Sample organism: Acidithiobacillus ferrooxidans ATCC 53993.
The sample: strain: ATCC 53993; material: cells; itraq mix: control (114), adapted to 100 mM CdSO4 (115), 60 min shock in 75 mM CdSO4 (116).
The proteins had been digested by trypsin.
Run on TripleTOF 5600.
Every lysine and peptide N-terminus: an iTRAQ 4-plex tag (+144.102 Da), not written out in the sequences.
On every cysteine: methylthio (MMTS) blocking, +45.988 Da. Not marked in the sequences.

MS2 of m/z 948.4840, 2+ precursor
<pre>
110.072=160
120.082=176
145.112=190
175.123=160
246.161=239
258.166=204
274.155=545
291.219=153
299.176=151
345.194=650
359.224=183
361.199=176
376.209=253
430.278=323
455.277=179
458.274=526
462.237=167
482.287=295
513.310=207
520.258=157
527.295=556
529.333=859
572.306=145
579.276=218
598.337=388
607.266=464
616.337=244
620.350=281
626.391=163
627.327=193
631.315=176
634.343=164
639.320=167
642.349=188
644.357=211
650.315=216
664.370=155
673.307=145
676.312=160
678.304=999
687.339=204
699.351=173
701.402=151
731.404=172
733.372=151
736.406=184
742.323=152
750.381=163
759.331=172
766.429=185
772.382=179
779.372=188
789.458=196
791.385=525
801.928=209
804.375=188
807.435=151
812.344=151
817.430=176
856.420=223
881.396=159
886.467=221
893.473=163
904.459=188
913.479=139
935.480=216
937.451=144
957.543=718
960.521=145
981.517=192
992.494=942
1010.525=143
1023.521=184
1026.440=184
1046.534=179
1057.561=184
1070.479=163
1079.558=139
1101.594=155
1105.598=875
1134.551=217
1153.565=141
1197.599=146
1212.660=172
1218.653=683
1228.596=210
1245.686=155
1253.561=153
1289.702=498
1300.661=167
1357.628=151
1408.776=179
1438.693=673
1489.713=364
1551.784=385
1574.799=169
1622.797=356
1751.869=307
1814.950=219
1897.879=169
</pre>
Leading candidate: EALCAIIGQYDGLAIR
Confidence: 99%
Mods: only the fixed ones
Molecular formula: C80[13C]3H138N21[15N]O24S2
Theoretical neutral mass: 1894.9767 Da
Precursor mass error: -12.2 ppm
Backbone bonds with an ion: 11 of 15
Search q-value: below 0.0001
From protein: D-3-phosphoglycerate dehydrogenase (DN052_02495, A0A2W1K4Z2)
Residues: 34-49
Species: Acidithiobacillus ferrooxidans
Neutral mass: 1894.953 Da
Identified fragments: 246.16 a1, 274.16 b1, 345.19 b2, 430.28 a3, 458.27 b3, 529.33 y5, 607.27 b4, 644.36 y6, 678.30 b5, 791.39 b6, 807.44 y7, 886.47 b7-H2O, 904.46 b7, 935.48 y8, 992.49 y9, 1105.60 y10, 1218.65 y11, 1289.70 y12, 1438.69 y13, 1551.78 y14, 1622.80 y15